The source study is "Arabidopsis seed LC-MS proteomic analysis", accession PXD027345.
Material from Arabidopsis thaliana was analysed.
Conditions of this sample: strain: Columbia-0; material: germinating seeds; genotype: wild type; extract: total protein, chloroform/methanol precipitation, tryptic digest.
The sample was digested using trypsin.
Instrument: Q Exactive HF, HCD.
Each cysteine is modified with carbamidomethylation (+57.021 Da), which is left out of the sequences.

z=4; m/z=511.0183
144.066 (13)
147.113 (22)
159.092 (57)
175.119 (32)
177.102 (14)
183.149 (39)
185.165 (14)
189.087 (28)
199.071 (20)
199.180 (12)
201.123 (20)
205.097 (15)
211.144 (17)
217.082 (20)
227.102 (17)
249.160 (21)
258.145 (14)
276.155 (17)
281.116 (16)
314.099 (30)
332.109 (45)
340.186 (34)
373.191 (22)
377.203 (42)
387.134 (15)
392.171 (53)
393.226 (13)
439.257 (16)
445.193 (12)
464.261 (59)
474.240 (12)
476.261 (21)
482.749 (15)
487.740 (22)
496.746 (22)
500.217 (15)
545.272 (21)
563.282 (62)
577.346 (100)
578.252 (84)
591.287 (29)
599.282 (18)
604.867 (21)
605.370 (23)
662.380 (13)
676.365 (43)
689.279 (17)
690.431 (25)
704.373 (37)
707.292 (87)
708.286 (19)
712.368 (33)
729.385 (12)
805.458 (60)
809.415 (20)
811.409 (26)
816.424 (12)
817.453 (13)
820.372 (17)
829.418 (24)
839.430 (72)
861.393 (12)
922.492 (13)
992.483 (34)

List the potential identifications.
KHSEFISYPIYLWTEK (very strong, 99%)

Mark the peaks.
* 147.113 = y1
* 276.155 = y2
* 377.203 = y3
* 563.282 = y4
* 676.365 = y5
* 839.430 = y6
* 177.102 = b3(2+)
* 829.418 = b7
* 992.483 = b8
* 496.746 = b8(2+)
* 545.272 = b9(2+)
* 258.145 = y2-H2O
* 811.409 = b7-H2O
* 487.740 = b8-H2O(2+)
* 159.092 = Imm-W
Likely interfering peptide: DTDILAAFR [z=2] - y1 175.119, b2 217.082, b3 332.109, y3 393.226, b4 445.193, y4 464.261, y5 577.346, y6 690.431, y7 805.458